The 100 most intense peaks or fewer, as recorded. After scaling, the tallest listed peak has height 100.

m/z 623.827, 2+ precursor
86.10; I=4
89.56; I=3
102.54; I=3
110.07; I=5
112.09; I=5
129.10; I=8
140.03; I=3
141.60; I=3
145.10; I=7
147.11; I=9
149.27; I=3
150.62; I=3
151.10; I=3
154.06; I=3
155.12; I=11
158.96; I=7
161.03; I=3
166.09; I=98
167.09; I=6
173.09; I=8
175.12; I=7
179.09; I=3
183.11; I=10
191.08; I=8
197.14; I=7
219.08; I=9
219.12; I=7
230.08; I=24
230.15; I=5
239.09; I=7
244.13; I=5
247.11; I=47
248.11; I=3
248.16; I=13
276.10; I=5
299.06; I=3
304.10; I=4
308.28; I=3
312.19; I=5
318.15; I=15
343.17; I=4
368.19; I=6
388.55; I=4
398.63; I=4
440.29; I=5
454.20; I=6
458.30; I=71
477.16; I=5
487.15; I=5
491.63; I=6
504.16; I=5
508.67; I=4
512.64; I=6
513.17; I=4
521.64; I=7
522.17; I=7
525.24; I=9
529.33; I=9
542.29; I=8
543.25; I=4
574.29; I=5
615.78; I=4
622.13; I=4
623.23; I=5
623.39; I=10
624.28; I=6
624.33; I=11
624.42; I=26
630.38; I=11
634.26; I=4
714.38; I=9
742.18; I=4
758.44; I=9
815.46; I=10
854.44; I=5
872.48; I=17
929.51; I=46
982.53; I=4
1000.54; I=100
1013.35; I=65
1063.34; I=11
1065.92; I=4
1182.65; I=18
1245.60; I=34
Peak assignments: 147.11 y1, 248.16 y2, 458.30 y4, 529.33 y5, 630.38 y6, 758.44 y8, 815.46 y9, 872.48 y10, 929.51 y11, 1000.54 y12, 574.29 y13^2, 247.11 b2, 318.15 b3, 129.10 y1-H2O, 230.15 y2-H2O, 440.29 y4-H2O, 982.53 y12-H2O, 542.29 y13-CH4SO^2, 183.11 b2-CH4SO, 368.19 b5-CH4SO, 145.10 int(AT-CO), 173.09 int(AT), 191.08 int(M(+15.99)A-CO), 219.08 int(M(+15.99)A), 244.13 int(ATA), 276.10 int(M(+15.99)AG), 312.19 int(PLT), 86.10 imm L/I, 248.11 b2 isotope
Peptide call: VM(+15.99)AGGGGATAPLTK (near certain)
Modifications: oxidation on M2; Calculated monoisotopic mass: 1245.6387 Da; Matched intensity: 47%; Backbone bonds with an ion: 11 of 13; Species: Nitrososphaera viennensis; Precursor neutral mass: 1245.639 Da

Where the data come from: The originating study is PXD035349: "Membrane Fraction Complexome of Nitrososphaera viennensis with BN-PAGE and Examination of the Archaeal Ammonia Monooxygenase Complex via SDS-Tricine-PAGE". Source organism: Nitrososphaera viennensis EN76. Sample conditions: strain: EN76; material: membrane fraction; medium: freshwater medium with ammonium chloride and pyruvate; setting: continuous bioreactor culture; extract: n-dodecyl-beta-D-maltoside solubilised membrane proteins, gel bands. The sample was digested using trypsin. Spectra from Q Exactive HF. Processing: isotope clusters collapsed and converted to charge 1; other peaks left as measured.